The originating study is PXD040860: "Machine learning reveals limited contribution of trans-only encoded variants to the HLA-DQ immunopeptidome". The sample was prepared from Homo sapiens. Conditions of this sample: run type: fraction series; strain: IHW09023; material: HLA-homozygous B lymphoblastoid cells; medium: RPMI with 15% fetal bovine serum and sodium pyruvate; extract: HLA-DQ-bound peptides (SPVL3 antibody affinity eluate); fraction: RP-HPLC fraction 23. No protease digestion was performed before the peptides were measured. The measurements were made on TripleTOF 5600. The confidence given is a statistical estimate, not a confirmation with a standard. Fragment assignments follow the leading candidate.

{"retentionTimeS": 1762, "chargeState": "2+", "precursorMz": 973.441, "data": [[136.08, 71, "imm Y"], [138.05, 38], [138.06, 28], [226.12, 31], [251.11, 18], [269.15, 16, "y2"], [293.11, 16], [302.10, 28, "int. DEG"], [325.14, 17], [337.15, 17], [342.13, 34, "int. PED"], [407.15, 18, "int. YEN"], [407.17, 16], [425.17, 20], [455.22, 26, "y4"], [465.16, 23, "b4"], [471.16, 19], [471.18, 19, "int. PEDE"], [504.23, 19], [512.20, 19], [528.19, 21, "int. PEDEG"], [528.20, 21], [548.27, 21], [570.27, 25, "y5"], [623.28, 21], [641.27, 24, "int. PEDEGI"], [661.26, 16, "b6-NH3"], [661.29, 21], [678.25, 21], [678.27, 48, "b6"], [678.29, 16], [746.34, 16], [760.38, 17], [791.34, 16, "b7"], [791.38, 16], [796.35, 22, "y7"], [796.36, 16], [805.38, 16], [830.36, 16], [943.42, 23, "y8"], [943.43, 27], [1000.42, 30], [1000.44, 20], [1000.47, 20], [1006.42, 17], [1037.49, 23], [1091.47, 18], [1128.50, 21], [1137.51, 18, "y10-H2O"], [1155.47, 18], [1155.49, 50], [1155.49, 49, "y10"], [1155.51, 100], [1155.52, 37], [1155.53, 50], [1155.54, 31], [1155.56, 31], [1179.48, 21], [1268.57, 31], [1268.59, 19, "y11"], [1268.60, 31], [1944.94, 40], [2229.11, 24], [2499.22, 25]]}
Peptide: GDYENVIPDFPEDEGIH (prob. 98%)
PTMs: none
Elemental formula: C86H120N20O32
Calculated mass: 1944.8378 Da
Bond coverage: 8 of 16
Protein match: B-cell receptor CD22 (CD22, P20273)
Residues: 805-821
Species: Homo sapiens
Neutral mass: 1944.867 Da
Order not shown by the fragments: G1-E4, N5-V6, P8-D9, P11-E12, E14-G15, I16-H17